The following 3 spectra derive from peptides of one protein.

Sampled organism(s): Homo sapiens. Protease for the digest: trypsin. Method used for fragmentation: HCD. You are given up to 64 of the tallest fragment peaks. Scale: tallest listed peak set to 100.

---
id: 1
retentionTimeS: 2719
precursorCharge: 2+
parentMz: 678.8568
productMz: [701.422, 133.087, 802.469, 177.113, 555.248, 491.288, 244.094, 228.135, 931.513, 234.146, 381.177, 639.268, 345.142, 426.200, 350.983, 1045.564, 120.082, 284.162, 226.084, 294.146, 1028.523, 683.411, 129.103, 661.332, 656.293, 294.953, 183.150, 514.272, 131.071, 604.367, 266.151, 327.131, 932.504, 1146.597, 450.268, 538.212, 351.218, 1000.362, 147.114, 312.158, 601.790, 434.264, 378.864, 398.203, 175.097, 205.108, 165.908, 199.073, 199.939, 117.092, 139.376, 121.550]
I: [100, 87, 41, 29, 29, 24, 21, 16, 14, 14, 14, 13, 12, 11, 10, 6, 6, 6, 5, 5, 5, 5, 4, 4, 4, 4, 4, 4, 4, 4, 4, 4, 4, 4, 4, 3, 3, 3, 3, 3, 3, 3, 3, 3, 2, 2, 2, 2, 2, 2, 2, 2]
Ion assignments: 147.114 y1; 234.146 y2; 434.264 y4; 491.288 y5; 604.367 y6; 701.422 y7; 351.218 y7++; 802.469 y8; 931.513 y9; 1045.564 y10; 199.073 b2; 312.158 b3; 426.200 b4; 555.248 b5; 656.293 b6; 129.103 y1-H2O; 683.411 y7-H2O; 1028.523 y10-NH3; 514.272 y10-H2O++; 294.146 b3-H2O; 538.212 b5-NH3; 639.268 b6-NH3; 284.162 a3; 398.203 a4; 226.084 int. NE-H2O; 228.135 int. IN; 244.094 int. NE; 327.131 int. NET-H2O; 345.142 int. NET
ID: (pyro)-QSINETPLGSLSK, very high

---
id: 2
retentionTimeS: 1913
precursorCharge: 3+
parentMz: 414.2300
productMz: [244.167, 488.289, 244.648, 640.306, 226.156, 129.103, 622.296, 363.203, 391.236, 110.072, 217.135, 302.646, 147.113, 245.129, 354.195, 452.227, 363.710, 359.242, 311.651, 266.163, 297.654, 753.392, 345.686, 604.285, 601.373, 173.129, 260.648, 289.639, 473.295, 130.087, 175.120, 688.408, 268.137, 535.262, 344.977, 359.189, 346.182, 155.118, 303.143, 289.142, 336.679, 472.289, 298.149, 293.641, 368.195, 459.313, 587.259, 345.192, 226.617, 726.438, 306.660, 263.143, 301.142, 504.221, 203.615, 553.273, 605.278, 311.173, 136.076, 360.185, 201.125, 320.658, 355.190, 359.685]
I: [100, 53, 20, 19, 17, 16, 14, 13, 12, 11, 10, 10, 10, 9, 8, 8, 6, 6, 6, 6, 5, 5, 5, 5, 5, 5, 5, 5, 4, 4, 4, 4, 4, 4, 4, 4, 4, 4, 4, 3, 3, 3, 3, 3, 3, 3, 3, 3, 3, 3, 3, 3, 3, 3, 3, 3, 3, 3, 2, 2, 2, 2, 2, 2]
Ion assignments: 147.113 y1; 244.167 y2; 391.236 y3; 488.289 y4; 244.648 y4++; 601.373 y5; 688.408 y6; 266.163 b2; 452.227 b4; 226.617 b4++; 553.273 b5; 640.306 b6; 320.658 b6++; 753.392 b7; 129.103 y1-H2O; 130.087 y1-NH3; 226.156 y2-H2O; 535.262 b5-H2O; 268.137 b5-H2O++; 622.296 b6-H2O; 311.651 b6-H2O++; 368.195 b7-H2O++; 173.129 int. SL-CO; 201.125 int. SL; 217.135 int. PF-CO; 245.129 int. PF; 110.072 Imm-H
ID: HKAN(deam)TSLPFPK, very high

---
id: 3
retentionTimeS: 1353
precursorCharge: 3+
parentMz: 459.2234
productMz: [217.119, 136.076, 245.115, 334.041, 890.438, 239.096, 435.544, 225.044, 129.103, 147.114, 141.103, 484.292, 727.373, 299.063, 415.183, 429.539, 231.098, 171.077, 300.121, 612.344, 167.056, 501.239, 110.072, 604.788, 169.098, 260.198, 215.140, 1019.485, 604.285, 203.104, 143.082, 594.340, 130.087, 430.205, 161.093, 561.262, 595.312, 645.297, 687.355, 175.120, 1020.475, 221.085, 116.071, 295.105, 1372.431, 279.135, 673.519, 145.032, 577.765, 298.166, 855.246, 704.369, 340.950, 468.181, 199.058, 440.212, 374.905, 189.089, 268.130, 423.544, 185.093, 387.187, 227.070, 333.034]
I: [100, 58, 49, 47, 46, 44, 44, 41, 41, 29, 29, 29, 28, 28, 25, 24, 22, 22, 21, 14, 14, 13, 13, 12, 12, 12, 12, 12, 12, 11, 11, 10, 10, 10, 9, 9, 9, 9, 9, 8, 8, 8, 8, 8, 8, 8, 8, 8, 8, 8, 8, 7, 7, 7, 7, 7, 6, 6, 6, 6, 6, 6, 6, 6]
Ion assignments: 147.114 y1; 260.198 y2; 484.292 y4; 612.344 y5; 727.373 y6; 890.438 y7; 1019.485 y8; 604.285 y10++; 435.544 y11+++; 169.098 b2; 129.103 y1-H2O; 130.087 y1-NH3; 594.340 y5-H2O; 298.166 y5-NH3++; 501.239 y8-H2O++; 141.103 a2; 415.183 int. PSTE; 110.072 Imm-H; 136.076 Imm-Y; 604.788 y10++ iso1
ID: APSTEYN(deam)QSHIK, very high

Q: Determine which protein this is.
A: Polypeptide N-acetylgalactosaminyltransferase 5 (GALNT5, Q7Z7M9).

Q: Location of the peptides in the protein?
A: HKANTSLPFPK (270-280), QSINETPLGSLSK (291-303), APSTEYNQSHIK (400-411).

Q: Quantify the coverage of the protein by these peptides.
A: In residues: 36 of 940, or 4%.